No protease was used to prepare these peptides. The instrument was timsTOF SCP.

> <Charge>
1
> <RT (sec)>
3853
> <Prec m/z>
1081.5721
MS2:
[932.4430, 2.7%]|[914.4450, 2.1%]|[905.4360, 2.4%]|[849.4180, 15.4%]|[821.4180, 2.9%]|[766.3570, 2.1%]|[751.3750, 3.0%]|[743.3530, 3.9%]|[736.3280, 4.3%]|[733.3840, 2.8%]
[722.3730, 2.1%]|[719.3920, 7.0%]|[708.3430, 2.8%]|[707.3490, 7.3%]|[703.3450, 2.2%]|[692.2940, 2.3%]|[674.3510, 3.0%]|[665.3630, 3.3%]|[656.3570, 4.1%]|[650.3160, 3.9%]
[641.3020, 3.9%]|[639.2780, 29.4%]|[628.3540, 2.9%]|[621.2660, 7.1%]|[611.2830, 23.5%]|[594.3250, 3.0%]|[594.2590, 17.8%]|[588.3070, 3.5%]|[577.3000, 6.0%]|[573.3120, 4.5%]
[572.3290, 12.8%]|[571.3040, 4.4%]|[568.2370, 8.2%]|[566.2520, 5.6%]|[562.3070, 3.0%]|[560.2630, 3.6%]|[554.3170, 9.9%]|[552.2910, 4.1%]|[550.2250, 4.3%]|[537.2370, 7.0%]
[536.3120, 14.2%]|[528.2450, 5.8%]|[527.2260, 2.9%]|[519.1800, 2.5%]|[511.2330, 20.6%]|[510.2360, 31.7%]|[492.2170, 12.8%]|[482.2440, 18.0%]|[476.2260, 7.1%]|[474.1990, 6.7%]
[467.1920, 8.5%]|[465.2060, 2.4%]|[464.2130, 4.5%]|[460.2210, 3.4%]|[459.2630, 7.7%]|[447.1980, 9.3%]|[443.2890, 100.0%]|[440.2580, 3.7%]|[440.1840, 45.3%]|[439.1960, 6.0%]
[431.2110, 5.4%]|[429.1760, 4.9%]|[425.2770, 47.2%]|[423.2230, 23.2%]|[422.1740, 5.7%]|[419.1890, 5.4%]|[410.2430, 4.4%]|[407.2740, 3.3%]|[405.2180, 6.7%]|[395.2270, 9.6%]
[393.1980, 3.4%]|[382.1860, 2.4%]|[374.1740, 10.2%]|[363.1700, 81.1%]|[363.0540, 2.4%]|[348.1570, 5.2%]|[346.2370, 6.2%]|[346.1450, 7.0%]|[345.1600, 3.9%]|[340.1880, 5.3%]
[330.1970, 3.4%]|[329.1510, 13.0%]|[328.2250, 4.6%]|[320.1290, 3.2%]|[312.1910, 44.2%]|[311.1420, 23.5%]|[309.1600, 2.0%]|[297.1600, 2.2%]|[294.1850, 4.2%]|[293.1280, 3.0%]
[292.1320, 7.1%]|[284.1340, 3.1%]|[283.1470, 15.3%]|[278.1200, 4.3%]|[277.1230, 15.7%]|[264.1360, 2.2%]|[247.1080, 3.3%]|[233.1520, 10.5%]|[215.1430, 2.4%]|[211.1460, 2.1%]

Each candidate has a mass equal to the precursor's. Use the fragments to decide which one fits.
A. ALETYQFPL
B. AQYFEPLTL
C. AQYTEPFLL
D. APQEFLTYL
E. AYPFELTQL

B, i.e. AQYFEPLTL. Looking at matched b and y ions, we get 0 for A, 10 for B, 3 for C, 2 for D and 0 for E.

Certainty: firm, 99%
Annotation: y2-H2O (215.1430); y2 (233.1520); int. PLT-H2O (294.1850); int. PLT (312.1910); y3-H2O (328.2250); int. EPL (340.1880); y3 (346.2370); b3 (363.1700); int. FEP (374.1740); int. YFE-H2O (422.1740); y4-H2O (425.2770); int. QYF (439.1960); int. YFE (440.1840); y4 (443.2890); a4 (482.2440); b4-H2O (492.2170); b4 (510.2360); b4+i (511.2330); int. YFEP (537.2370); y5-H2O (554.3170); int. QYFE (568.2370); y5 (572.3290); a5 (611.2830); b5-H2O (621.2660); b5 (639.2780); a6 (708.3430); y6 (719.3920); b6 (736.3280); a7 (821.4180); b7 (849.4180); b8-H2O (932.4430)